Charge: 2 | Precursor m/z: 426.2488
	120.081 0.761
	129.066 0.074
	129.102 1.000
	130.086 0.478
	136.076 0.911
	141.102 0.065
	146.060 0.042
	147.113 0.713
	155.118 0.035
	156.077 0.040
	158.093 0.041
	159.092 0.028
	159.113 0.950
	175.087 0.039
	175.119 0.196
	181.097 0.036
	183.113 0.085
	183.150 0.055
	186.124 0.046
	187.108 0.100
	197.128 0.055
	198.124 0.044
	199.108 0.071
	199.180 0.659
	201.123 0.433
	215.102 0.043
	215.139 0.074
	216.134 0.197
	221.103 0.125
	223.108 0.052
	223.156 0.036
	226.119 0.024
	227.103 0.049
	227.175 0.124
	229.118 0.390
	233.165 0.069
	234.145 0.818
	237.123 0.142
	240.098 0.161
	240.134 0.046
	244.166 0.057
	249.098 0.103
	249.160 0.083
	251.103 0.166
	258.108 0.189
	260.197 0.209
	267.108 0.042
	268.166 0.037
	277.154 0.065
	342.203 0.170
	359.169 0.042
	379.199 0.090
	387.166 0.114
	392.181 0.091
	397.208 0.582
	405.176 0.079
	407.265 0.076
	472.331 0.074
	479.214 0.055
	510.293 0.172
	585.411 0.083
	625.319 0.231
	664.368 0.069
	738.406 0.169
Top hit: ILDIYSK
Reliability: about even
Other candidates: LIDLYSK, about even
The I/L forms fit the peaks equally well.
Neutral mass: 850.483 Da
Assigned peaks (best match): 129.102 [y1-H2O]; 136.076 [immonium Y]; 234.145 [y2]; 147.113 [y1]; 199.180 [a2]; 397.208 [y3]; 130.086 [y1-NH3]; 201.123 [internal LD-CO]; 229.118 [internal LD]; 625.319 [y5]; 216.134 [y2-H2O]; 510.293 [y4]; 342.203 [b3]; 738.406 [y6]; 251.103 [internal YS]; 227.175 [b2]; 392.181 [internal DIY]; 379.199 [y3-H2O]; 249.160 [internal IY-CO]; 277.154 [internal IY]; 479.214 [internal DIYS]; 223.108 [internal YS-CO]

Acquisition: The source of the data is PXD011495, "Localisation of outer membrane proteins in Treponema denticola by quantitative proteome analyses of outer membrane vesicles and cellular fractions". Origin (species): Treponema denticola ATCC 35405. The sample: strain: ATCC 35405. Enzyme used for proteolysis: trypsin. Instrument for these spectra: Q Exactive.